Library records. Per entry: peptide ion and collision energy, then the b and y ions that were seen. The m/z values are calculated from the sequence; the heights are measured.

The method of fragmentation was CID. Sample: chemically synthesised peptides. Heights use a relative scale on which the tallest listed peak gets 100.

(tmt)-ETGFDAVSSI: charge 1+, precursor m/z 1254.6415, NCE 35
359.213/3.90% b1
460.260/6.49% b2
517.282/6.49% b3
664.350/14.28% b4
779.377/100.00% b5
850.414/46.75% b6
949.483/36.35% b7
1036.515/7.79% b8
1123.547/3.90% b9

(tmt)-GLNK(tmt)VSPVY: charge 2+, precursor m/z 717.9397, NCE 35
287.192/2.00% b1
378.202/5.00% y3
400.276/4.00% b2
436.292/14.00% b4++
465.234/3.00% y4
485.826/30.00% b5++
514.319/7.00% b3
529.342/75.00% b6++
564.303/3.00% y5
577.869/7.00% b7++
627.403/100.00% b8++
871.577/5.00% b4
921.561/3.00% y6
970.645/15.00% b5
1035.604/5.00% y7
1057.677/18.01% b6

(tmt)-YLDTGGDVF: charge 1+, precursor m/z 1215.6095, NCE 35
393.234/5.00% b1
506.318/6.00% b2
621.345/37.01% b3
722.392/7.00% b4
779.414/5.00% b5
823.383/1.00% y8
836.435/6.00% b6
951.462/100.00% b7
1050.531/58.98% b8

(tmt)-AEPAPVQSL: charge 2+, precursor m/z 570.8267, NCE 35
219.134/20.96% y2
347.193/17.74% y3
430.250/14.52% b2
527.303/8.06% b3
543.314/74.17% y5
598.340/100.00% b4
711.404/11.29% y7
794.461/45.16% b6
922.520/50.00% b7

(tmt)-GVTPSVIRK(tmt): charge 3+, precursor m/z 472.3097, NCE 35
188.642/10.53% y1++
287.192/10.53% b1
323.234/5.26% y3++
372.768/10.53% y4++
376.276/100.00% y1
386.260/21.06% b2
416.284/15.78% y5++
464.811/21.06% y6++
487.308/52.64% b3
515.335/89.45% y7++
520.327/36.84% b8++
564.869/15.78% y8++
584.361/5.26% b4
645.461/10.53% y3
671.393/47.36% b5
770.461/52.64% b6
883.545/10.53% b7
928.614/10.53% y6

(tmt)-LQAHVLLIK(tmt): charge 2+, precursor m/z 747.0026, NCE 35
340.208/6.00% b4++
343.254/26.00% b1
376.276/68.99% y1
389.742/9.00% b5++
446.284/10.00% b6++
471.313/54.98% b2
476.331/2.00% y6++
489.360/54.00% y2
502.826/6.00% b7++
542.350/41.99% b3
559.368/2.00% b8++
575.879/3.00% y8++
602.444/52.00% y3
679.409/72.02% b4
715.528/100.00% y4
778.477/62.99% b5
814.596/47.00% y5
891.561/48.00% b6
951.655/52.98% y6
1004.645/48.00% b7
1022.692/30.00% y7
1117.729/34.01% b8
1150.751/22.00% y8

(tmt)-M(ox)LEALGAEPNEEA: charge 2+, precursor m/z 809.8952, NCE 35
348.140/2.00% y3
377.206/2.00% b1
462.183/3.00% y4
490.290/2.00% b2
559.236/68.99% y5
619.332/9.00% b3
688.278/52.00% y6
690.369/24.00% b4
759.316/5.00% y7
803.453/3.00% b5
860.475/5.00% b6
929.421/10.00% y9
931.512/79.00% b7
1000.458/6.00% y10
1060.555/100.00% b8
1129.501/2.00% y11
1242.585/2.00% y12
1271.650/1.00% b10
1400.693/3.00% b11

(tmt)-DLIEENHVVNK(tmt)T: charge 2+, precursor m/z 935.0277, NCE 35
345.197/21.00% b1
458.281/20.00% b2
477.323/6.00% y2
540.780/1.00% b7++
571.365/25.00% b3
585.327/1.00% y8++
590.314/2.00% b8++
591.366/20.00% y3
649.849/1.00% y9++
690.435/41.99% y4
696.870/1.00% b10++
700.408/30.00% b4
762.933/10.00% y11++
789.503/23.00% y5
829.450/24.00% b5
875.499/100.00% b11++
943.493/10.00% b6
1040.605/20.00% y7
1080.552/26.00% b7
1169.648/17.00% y8
1179.621/26.00% b8
1278.689/17.00% b9
1298.690/17.00% y9
1392.732/9.00% b10
1411.774/8.00% y10
1524.858/16.00% y11